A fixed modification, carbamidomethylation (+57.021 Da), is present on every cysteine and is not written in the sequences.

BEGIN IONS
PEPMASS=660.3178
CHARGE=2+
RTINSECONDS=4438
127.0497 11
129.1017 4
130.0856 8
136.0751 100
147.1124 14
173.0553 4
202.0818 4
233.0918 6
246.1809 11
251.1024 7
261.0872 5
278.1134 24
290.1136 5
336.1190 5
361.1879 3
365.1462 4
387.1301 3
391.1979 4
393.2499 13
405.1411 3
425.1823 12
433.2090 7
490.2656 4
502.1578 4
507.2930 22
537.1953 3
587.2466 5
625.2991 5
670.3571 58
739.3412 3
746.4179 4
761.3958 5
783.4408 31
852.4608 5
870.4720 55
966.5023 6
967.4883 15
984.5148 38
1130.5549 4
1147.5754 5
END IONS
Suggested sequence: GDYNSLYNFVK
Estimated probability: 99%
Theoretical neutral mass: 1318.6194 Da | Precursor error: +1.3 ppm | Explained intensity: 86% | Bond coverage: 9 of 10 | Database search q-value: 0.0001 | From protein: Uncharacterized protein (KIW84_057316, A0A9D5ANP0) | Taxon: Pisum sativum | Order taken from the database: G1-D2
Ions assigned: y_1-H2O (129.1017), y_1-NH3 (130.0856), Y immonium (136.0751), y_1 (147.1124), b_2 (173.0553), internal-NS (202.0818), y_2 (246.1809), internal-YN (278.1134), b_3 (336.1190), internal-NFV (361.1879), internal-YNS (365.1462), internal-LYN (391.1979), y_3 (393.2499), internal-YNF (425.1823), y_4-NH3 (490.2656), y_4 (507.2930), b_5 (537.1953), y_5 (670.3571), y_6 (783.4408), y_7-H2O (852.4608), y_7 (870.4720), y_8-H2O (966.5023), y_8-NH3 (967.4883), y_8 (984.5148), y_9-NH3 (1130.5549), y_9 (1147.5754)

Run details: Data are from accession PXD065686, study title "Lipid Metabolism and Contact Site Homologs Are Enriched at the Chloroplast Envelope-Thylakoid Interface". The sample analysed here came from Lathyrus oleraceus. The study asks how lipids move from the chloroplast envelope to the thylakoid membrane, testing for direct membrane contacts. Pea chloroplast membranes were split into inner envelope and thylakoid fractions and then separated on continuous sucrose gradients. Serial gradient fractions were profiled by proteomics to find proteins enriched in an intermediate-density membrane population. Sample details: material: chloroplast membrane fraction; extract: sucrose gradient membrane fraction, in-gel tryptic digest. Peptides were generated by digestion with trypsin. The mass spectrometer was Orbitrap Eclipse.